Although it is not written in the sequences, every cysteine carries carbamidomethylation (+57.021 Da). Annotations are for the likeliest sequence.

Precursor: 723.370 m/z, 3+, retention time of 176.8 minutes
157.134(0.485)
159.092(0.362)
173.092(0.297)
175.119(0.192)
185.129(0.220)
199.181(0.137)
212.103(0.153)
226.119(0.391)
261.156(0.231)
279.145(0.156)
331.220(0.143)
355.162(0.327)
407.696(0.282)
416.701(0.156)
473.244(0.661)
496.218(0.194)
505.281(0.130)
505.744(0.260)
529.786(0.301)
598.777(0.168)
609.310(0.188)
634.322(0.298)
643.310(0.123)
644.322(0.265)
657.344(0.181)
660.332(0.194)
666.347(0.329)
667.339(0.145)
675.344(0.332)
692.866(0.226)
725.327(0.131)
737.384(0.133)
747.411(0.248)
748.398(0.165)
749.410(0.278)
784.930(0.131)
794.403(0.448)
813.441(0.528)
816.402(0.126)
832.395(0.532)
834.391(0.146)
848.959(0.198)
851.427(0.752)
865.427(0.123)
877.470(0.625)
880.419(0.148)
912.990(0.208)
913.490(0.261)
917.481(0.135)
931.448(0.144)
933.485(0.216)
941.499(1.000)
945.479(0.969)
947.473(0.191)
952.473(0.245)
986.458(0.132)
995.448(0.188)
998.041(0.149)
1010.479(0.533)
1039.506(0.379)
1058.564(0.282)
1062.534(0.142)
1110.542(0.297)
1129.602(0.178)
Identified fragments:
* 666.347 = y6
* 737.384 = y7 +A
* 794.403 = y8 +G
* 851.427 = y9 +G
* 952.473 = y10 +T
* 1039.506 = y11 +S
* 1110.542 = y12 +A
* 832.395 = b7
* 416.701 = b7^2+
* 945.479 = b8 +L
* 473.244 = b8^2+
* 1058.564 = b9 +I
* 529.786 = b9^2+
* 1129.602 = b10 +A
* 407.696 = b7-H2O^2+
* 917.481 = a8
Possible peptides:
- DRSQPTFLIASTGGAGSDFLK - 0.90
Mods: none; Molecular formula: C95H150N26O32; Matched intensity: 34%; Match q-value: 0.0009; Residues the ladder does not order: D1-F7, G16-K21

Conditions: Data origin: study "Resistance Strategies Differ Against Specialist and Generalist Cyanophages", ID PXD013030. Sample conditions: organism: Synechococcus; treatment: cyanophage infection. Proteolysis was carried out with trypsin. Spectra were recorded on Q Exactive using HCD fragmentation.